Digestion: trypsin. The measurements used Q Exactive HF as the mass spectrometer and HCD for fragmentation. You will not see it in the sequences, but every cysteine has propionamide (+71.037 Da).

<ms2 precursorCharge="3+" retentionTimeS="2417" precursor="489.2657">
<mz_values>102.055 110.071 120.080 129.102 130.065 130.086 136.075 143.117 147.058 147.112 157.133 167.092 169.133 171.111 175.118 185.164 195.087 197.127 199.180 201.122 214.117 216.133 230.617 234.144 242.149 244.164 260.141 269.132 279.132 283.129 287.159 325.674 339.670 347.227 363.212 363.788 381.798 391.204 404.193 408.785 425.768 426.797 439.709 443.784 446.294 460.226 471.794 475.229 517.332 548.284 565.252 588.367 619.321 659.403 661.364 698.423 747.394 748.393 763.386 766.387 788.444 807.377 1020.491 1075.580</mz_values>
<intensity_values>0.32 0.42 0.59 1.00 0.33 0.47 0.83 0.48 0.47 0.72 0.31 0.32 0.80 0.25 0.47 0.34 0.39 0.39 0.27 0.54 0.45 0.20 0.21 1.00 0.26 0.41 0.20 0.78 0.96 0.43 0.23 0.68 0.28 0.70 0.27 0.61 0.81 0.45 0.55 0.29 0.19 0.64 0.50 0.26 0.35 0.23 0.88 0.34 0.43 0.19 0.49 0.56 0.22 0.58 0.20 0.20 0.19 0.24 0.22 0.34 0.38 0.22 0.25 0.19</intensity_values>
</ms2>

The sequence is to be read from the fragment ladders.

The precursor appears at m/z 489.2657 with charge 3+; its neutral mass is 1464.775 Da.

Beginning at water plus a proton (19.018), read the y ions from the C-terminus:
y1 147.112: +128.094 = K
y2 234.144: +87.032 = S
y3 347.227: +113.083 = L/I
y4 446.294: +99.067 = V
y5 517.332: +71.038 = A
y6 588.367: +71.035 = A
y7 659.403: +71.036 = A
y8 788.444: +129.041 = E
y10 1075.580: +287.136 = perhaps C(+71.04) + L/I, or M + R, or T + W (order unknown)
From the last y ion to the intact peptide (MH+): 390.20 = an unresolved gap

b ladder as read from the N-terminus, with a proton (1.007) as the base:
b2 197.127: +196.120 = perhaps P + V (order unknown)
b4 391.204: +194.077 = perhaps G + H (order unknown)
b5 565.252: +174.048 = C(+71.04)
b7 807.377: +242.125 = perhaps E + L/I, or K + N (order unknown)
b? 1020.491: +213.114 = perhaps G + R, or N + V (order unknown)

Joining the ladders at b 565.252 and y 788.444: 113.09 = L/I

Partial sequence: <196.120><194.077>CLEAAAVLSK. Each L may be isoleucine.

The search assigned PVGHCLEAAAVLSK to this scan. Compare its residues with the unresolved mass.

196.120: PV, 196.121 by calculation
194.077: GH, 194.080 by calculation
Whole peptide: calculated 1464.776 Da, measured 1464.775.

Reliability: 0.99
Peaks accounted for:
- 102.055: immonium E
- 110.071: immonium H
- 129.102: y1-H2O
- 130.086: y1-NH3
- 147.112: y1
- 169.133: a2
- 197.127: b2
- 214.117: internal-AAA
- 216.133: y2-H2O
- 234.144: y2
- 242.149: internal-AAV
- 283.129: b5 2+
- 339.670: b6 2+
- 347.227: y3
- 363.212: a4
- 391.204: b4
- 404.193: b7 2+
- 439.709: b8 2+
- 446.294: y4
- 475.229: b9 2+
- 517.332: y5
- 565.252: b5
- 588.367: y6
- 659.403: y7
- 788.444: y8
- 807.377: b7
- 1020.491: b10
- 1075.580: y10